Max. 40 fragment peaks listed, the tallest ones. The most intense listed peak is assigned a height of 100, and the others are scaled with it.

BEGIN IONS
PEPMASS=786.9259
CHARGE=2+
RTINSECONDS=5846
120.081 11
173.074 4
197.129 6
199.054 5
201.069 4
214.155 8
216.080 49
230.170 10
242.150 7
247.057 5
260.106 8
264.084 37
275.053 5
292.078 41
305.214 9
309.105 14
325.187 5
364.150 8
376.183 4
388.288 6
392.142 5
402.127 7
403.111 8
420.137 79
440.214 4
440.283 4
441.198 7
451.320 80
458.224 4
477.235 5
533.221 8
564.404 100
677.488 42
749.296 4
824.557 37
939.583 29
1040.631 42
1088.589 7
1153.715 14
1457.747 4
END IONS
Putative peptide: C[Carbamidomethyl]MQLTDFILK[TMTpro]
Match probability: 99%
PTMs: carbamidomethylation on C1 and a TMTpro tag on K10 | Molecular formula: C64[13C]7H118N14[15N]2O19S2 | Theoretical neutral mass: 1571.8376 Da | Cleavages seen: 8 of 9 | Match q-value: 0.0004 | Observed mass: 1571.837 Da | Residues whose order the peaks leave open: C1-M2
What each peak is: 451.320 y1 | 564.404 y2 | 677.488 y3 | 824.557 y4 | 939.583 y5 | 1040.631 y6 | 1153.715 y7 | 292.078 b2 | 420.137 b3 | 533.221 b4 | 749.296 b6 | 402.127 b3-H2O | 403.111 b3-NH3 | 264.084 a2 | 392.142 a3 | 214.155 int. QL-CO | 242.150 int. QL | 260.106 int. MQ | 364.150 int. TDF | 458.224 int. QLTD | 477.235 int. LTDF | 120.081 imm. F | 305.214 cleaved tag

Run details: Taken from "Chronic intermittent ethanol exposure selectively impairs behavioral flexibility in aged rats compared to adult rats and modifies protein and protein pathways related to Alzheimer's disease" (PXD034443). Source species: Rattus norvegicus. Sample conditions: material: hippocampus; time: young adult (8 weeks old at start); tmt mix: ethanol gavage and water gavage rats; fraction: 7. Cleaved with trypsin. Instrument for these spectra: Q Exactive HF.